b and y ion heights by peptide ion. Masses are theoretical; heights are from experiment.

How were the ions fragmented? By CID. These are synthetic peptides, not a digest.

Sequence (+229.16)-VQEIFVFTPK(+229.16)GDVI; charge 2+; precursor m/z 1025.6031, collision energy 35
- 329.24:4 = b1
- 457.30:6 = b2
- 586.34:22 = b3
- 699.42:21 = b4
- 760.48:2 = y5
- 797.46:4 = y12^2
- 824.50:12 = b10^2
- 846.49:27 = b5
- 853.01:3 = b11^2
- 857.53:33 = y6
- 861.49:3 = y13^2
- 910.52:100 = b12^2
- 945.56:29 = b6
- 958.58:17 = y7
- 960.06:20 = b13^2
- 1092.63:17 = b7
- 1105.65:23 = y8
- 1193.68:14 = b8
- 1204.71:12 = y9
- 1351.78:19 = y10
- 1464.87:7 = y11
- 1593.91:3 = y12
- 1705.01:2 = b11
- 1721.97:4 = y13

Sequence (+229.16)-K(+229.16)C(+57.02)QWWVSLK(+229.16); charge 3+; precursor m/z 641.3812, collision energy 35
- 288.70:1 = y3^2
- 294.22:1 = b1^2
- 374.23:4 = b2^2
- 376.28:29 = y1
- 438.26:28 = b3^2
- 489.36:19 = y2
- 531.30:60 = b4^2
- 576.39:75 = y3
- 587.43:24 = b1
- 588.34:5 = y7^2
- 624.34:100 = b5^2
- 673.88:77 = b6^2
- 675.46:55 = y4
- 717.39:31 = b7^2
- 773.93:5 = b8^2
- 861.54:28 = y5
- 875.52:14 = b3
- 1047.62:4 = y6
- 1061.60:3 = b4
- 1175.68:1 = y7
- 1346.74:2 = b6

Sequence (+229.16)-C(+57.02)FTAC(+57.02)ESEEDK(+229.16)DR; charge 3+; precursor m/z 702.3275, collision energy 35
- 290.15:2 = y2
- 324.21:26 = y3^2
- 381.72:15 = y4^2
- 390.20:8 = b1
- 446.24:18 = y5^2
- 510.76:3 = y6^2
- 537.27:7 = b2
- 554.28:47 = y7^2
- 618.80:5 = y8^2
- 638.32:11 = b3
- 647.40:6 = y3
- 709.35:9 = b4
- 734.33:8 = y10^2
- 762.43:4 = y4
- 784.86:9 = y11^2
- 858.39:2 = y12^2
- 869.38:8 = b5
- 891.47:2 = y5
- 908.42:6 = b11^2
- 965.93:100 = b12^2
- 998.43:21 = b6
- 1020.52:1 = y6
- 1085.46:4 = b7
- 1107.55:2 = y7
- 1214.50:8 = b8
- 1343.54:5 = b9
- 1458.57:19 = b10

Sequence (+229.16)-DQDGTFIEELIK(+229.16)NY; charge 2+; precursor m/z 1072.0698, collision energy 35
- 345.20:12 = b1
- 473.26:11 = b2
- 588.28:97 = b3
- 645.30:7 = b4
- 653.38:30 = y3
- 699.40:1 = y9^2
- 746.35:14 = b5
- 749.92:1 = y10^2
- 766.47:16 = y4
- 879.55:20 = y5
- 893.42:23 = b6
- 924.51:76 = b12^2
- 981.53:100 = b13^2
- 1006.50:25 = b7
- 1008.59:24 = y6
- 1135.55:22 = b8
- 1137.64:26 = y7
- 1250.72:17 = y8
- 1264.59:26 = b9
- 1377.67:25 = b10
- 1397.79:14 = y9
- 1490.76:23 = b11
- 1498.84:4 = y10
- 1555.86:66 = y11
- 1670.88:5 = y12
- 1798.94:6 = y13

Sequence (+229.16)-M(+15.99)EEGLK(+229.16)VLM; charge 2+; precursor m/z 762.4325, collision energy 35
- 581.83:29 = b6^2
- 631.36:57 = b7^2
- 687.91:100 = b8^2
- 889.57:29 = y6
- 1018.62:14 = y7

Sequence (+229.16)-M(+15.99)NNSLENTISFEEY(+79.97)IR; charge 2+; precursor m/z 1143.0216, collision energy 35
- 377.21:12 = b1
- 491.25:7 = b2
- 531.23:26 = y3
- 568.75:20 = y8^2
- 605.29:16 = b3
- 619.28:25 = y9^2
- 660.28:31 = y4
- 676.30:6 = y10^2
- 692.32:13 = b4
- 740.82:5 = y11^2
- 789.32:13 = y5
- 797.36:8 = y12^2
- 805.41:15 = b5
- 840.88:12 = y13^2
- 897.90:40 = y14^2
- 934.45:34 = b6
- 936.39:37 = y6
- 954.92:10 = y15^2
- 1023.42:100 = y7
- 1048.49:42 = b7
- 1136.50:2 = y8
- 1149.54:12 = b8
- 1237.55:30 = y9
- 1262.62:32 = b9
- 1349.66:16 = b10
- 1351.59:41 = y10
- 1480.64:11 = y11
- 1496.73:11 = b11
- 1593.72:13 = y12
- 1625.77:15 = b12
- 1680.75:12 = y13
- 1754.81:7 = b13
- 1794.79:10 = y14
- 1908.84:12 = y15
- 1997.84:4 = b14

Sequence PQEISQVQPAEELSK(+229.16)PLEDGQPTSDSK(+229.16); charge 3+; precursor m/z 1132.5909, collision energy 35
- 355.16:5 = b3
- 463.31:11 = y2
- 468.25:7 = b4
- 555.28:2 = b5
- 578.33:1 = y3
- 665.37:3 = y4
- 683.34:3 = b6
- 751.88:6 = y12^2
- 766.41:3 = y5
- 782.40:13 = b7
- 863.47:23 = y6
- 910.46:13 = b8
- 930.51:8 = y13^2
- 947.51:5 = b15^2
- 974.03:4 = y14^2
- 991.53:1 = y7
- 1007.52:1 = b9
- 1030.57:7 = y15^2
- 1048.55:25 = y8
- 1052.58:3 = b17^2
- 1078.55:4 = b10
- 1095.09:6 = y16^2
- 1117.10:2 = b18^2
- 1159.61:6 = y17^2
- 1163.57:4 = y9
- 1174.61:19 = b19^2
- 1195.13:3 = y18^2
- 1207.60:3 = b11
- 1243.65:100 = y19^2
- 1267.15:7 = b21^2
- 1292.62:2 = y10
- 1307.68:36 = y20^2
- 1336.64:1 = b12
- 1357.22:25 = y21^2
- 1366.20:2 = b23^2
- 1405.70:2 = y11
- 1409.72:2 = b24^2
- 1421.25:6 = y22^2
- 1449.72:3 = b13
- 1464.76:29 = y23^2
- 1467.23:5 = b25^2
- 1502.75:23 = y12
- 1521.31:10 = y24^2
- 1536.75:2 = b14
- 1585.83:6 = y25^2
- 1894.01:2 = b15

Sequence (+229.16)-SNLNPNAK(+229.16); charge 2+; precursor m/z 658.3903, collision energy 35
- 317.20:24 = b1
- 376.28:44 = y1
- 386.73:3 = y5^2
- 431.25:53 = b2
- 447.31:35 = y2
- 500.29:3 = y7^2
- 544.33:100 = b3
- 561.36:26 = y3
- 755.42:17 = b5
- 772.45:79 = y5
- 869.47:16 = b6
- 885.54:28 = y6
- 940.50:24 = b7
- 999.58:32 = y7

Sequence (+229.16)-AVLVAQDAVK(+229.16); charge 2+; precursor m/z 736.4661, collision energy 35
- 301.21:28 = b1
- 376.28:42 = y1
- 400.28:47 = b2
- 430.76:1 = y6^2
- 475.34:18 = y2
- 513.36:70 = b3
- 546.38:100 = y3
- 586.37:4 = y9^2
- 612.43:66 = b4
- 661.41:25 = y4
- 683.47:48 = b5
- 789.47:22 = y5
- 811.52:18 = b6
- 860.50:75 = y6
- 926.55:74 = b7
- 959.57:40 = y7
- 997.59:20 = b8
- 1072.66:38 = y8
- 1096.66:24 = b9
- 1171.72:16 = y9

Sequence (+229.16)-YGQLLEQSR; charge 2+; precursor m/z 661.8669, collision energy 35
- 262.15:4 = y2
- 373.21:8 = y6^2
- 390.21:48 = y3
- 393.23:26 = b1
- 450.26:16 = b2
- 519.25:14 = y4
- 578.31:64 = b3
- 632.34:22 = y5
- 691.40:83 = b4
- 745.42:24 = y6
- 804.48:79 = b5
- 873.48:10 = y7
- 930.50:83 = y8
- 933.52:100 = b6
- 1061.58:26 = b7
- 1148.61:22 = b8

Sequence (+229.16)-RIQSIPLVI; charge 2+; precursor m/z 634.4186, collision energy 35
- 231.17:2 = y2
- 357.73:2 = b4^2
- 414.27:4 = b5^2
- 441.31:8 = y4
- 462.80:8 = b6^2
- 519.34:57 = b7^2
- 554.39:11 = y5
- 568.87:100 = b8^2
- 627.41:1 = b3
- 714.45:1 = b4
- 827.53:22 = b5
- 1037.67:10 = b7
- 1136.74:2 = b8

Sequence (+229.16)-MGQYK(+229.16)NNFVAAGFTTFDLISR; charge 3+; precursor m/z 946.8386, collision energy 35
- 361.21:5 = b1
- 375.24:1 = y3
- 418.23:3 = b2
- 426.23:1 = y7^2
- 488.32:39 = y4
- 533.81:11 = b5^2
- 546.29:6 = b3
- 550.29:1 = y9^2
- 590.83:32 = b6^2
- 603.35:15 = y5
- 614.32:3 = y11^2
- 647.85:42 = b7^2
- 649.84:3 = y12^2
- 699.37:8 = y13^2
- 709.35:7 = b4
- 721.39:100 = b8^2
- 750.41:7 = y6
- 770.92:47 = b9^2
- 806.44:90 = b10^2
- 829.93:6 = y15^2
- 841.96:60 = b11^2
- 851.46:12 = y7
- 870.47:43 = b12^2
- 886.95:3 = y16^2
- 952.51:11 = y8
- 994.53:12 = b14^2
- 1045.05:7 = b15^2
- 1065.58:7 = y17^2
- 1066.61:11 = b5
- 1099.58:16 = y9
- 1118.58:2 = b16^2
- 1147.11:7 = y18^2
- 1156.60:39 = y10
- 1176.10:63 = b17^2
- 1180.65:4 = b6
- 1211.14:4 = y19^2
- 1227.64:30 = y11
- 1232.64:21 = b18^2
- 1239.65:20 = y20^2
- 1289.18:11 = b19^2
- 1294.70:2 = b7
- 1298.67:47 = y12
- 1332.70:18 = b20^2
- 1397.74:16 = y13
- 1441.77:2 = b8
- 1540.83:3 = b9
- 1544.81:5 = y14
- 1611.87:2 = b10
- 1658.85:5 = y15
- 1682.91:1 = b11
- 1739.93:2 = b12
- 1772.90:1 = y16

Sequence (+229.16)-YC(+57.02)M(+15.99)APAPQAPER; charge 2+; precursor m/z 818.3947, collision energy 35
- 384.70:16 = y7^2
- 393.23:28 = b1
- 401.21:17 = y3
- 472.25:11 = y4
- 553.26:26 = b2
- 600.31:1 = y5
- 622.28:1 = y11^2
- 697.36:55 = y6
- 700.30:18 = b3
- 768.40:5 = y7
- 771.34:31 = b4
- 865.45:100 = y8
- 868.39:3 = b5
- 936.49:41 = y9
- 939.43:45 = b6
- 1083.53:9 = y10
- 1164.54:16 = b8
- 1235.58:27 = b9
- 1243.56:20 = y11
- 1461.67:20 = b11